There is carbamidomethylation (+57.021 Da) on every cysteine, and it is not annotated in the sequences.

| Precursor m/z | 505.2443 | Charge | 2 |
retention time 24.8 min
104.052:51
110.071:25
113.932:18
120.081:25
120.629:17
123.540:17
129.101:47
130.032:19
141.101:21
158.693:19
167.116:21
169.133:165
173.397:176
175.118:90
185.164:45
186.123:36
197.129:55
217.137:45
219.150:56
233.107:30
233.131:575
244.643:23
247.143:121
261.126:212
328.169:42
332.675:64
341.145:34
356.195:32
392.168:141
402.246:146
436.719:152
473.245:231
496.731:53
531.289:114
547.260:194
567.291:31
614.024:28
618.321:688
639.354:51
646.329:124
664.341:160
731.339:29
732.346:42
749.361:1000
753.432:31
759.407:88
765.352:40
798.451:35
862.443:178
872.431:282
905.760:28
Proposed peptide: M(+15.99)LMSELNR (very high)
Calculated mass: 1008.4732 Da; Mass error: +0.8 ppm; Intensity explained: 60%; Bonds covered: 6 of 7; Species: Ferrimicrobium acidiphilum; Measured neutral mass: 1008.474 Da; Order not fixed by the main ion series: L6-N7
Identified fragments: y1 (175.118) | y3 (402.246) | y4 (531.289) | y5 (618.321) | y6 (749.361) | y7 (862.443) | b2 (261.126) | b3 (392.168) | b2-CH4SO (197.129) | b3-CH4SO (328.169) | a2 (233.131) | precursor-CH4SO²⁺ (473.245) | precursor-NH3²⁺ (496.731) | immonium M (104.052)

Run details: The sample under study is from Ferrimicrobium acidiphilum DSM 19497. Conditions of this sample: run type: fraction series; strain: DSM 19497; material: cells; fraction: basic reverse phase fraction 09. The digesting enzyme was trypsin. Setup: Orbitrap Fusion, HCD.